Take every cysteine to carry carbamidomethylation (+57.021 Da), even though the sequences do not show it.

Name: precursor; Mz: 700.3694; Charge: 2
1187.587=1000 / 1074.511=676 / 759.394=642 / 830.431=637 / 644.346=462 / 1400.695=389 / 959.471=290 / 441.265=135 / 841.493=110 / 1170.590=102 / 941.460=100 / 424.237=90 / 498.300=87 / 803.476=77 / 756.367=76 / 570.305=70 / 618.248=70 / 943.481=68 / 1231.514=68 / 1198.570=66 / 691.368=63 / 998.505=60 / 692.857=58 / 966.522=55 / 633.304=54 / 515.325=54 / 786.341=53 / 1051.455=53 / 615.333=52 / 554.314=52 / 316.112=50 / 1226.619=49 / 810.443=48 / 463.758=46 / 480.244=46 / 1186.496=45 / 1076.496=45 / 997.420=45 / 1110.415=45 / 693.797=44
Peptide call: LVLDEADELLNR (0.99)
Mods: none
Formula: C60H102N16O22
Theoretical neutral mass: 1398.7355 Da
Mass error: -8.0 ppm
Bond coverage: 8 of 11
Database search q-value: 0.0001
Protein match: RNA helicase (PDIGIT_LOCUS2463, A0A9W4U6V0)
Protein positions: 171-182
Species: Periconia digitata
Marked peaks: 1187.587 is y10, 1074.511 is y9, 759.394 is y6, 830.431 is y7, 959.471 is y8, 441.265 is b4, 941.460 is y8-H2O, 498.300 is y4-NH3, 756.367 is b7, 570.305 is b5, 691.368 is precursor-H2O++, 998.505 is b9, 515.325 is y4, 316.112 is int. DEA, 480.244 is y8++

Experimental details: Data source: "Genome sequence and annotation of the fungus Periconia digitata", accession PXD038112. This sample is of Periconia digitata origin. Experimental condition: strain: Y3 (CNCM I-4278); material: mycelium. Proteolytic enzyme: trypsin. Analysis was carried out on timsTOF Pro.